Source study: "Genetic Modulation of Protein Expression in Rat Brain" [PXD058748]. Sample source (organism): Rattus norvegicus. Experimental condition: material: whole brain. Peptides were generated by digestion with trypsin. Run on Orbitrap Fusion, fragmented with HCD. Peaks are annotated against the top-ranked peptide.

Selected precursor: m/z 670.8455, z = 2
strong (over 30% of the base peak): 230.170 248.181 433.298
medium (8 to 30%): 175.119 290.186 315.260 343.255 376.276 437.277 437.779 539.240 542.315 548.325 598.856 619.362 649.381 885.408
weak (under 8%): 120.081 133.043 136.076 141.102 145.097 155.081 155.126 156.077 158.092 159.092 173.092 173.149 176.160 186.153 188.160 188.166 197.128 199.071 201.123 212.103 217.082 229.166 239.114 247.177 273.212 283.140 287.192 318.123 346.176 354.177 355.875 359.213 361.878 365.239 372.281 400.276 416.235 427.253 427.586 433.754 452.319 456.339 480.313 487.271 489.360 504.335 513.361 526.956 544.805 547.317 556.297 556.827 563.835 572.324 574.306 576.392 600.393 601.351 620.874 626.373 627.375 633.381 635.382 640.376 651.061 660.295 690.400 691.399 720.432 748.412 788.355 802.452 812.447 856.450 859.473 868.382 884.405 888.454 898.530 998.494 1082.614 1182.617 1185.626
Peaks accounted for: 175.119 (y1), 539.240 (y4), 287.192 (b1), 400.276 (b2), 513.361 (b3), 600.393 (b4), 802.452 (b6), 859.473 (b7), 158.092 (y1-NH3), 318.123 (y2-NH3), 372.281 (a2), 120.081 (Imm-F), 133.043 (Imm-C(cam)), 230.170 (intact tag)
ID: (tmt)-GLISSDGFC(cam)R
Estimated confidence: fairly confident, 90%
Molecular formula: C54[13C]4H94N15[15N]O18S
Monoisotopic mass: 1339.6757 Da
Explained intensity: 22%
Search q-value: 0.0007
Observed mass: 1339.676 Da
Order taken from the database: S5-D6, F8-C9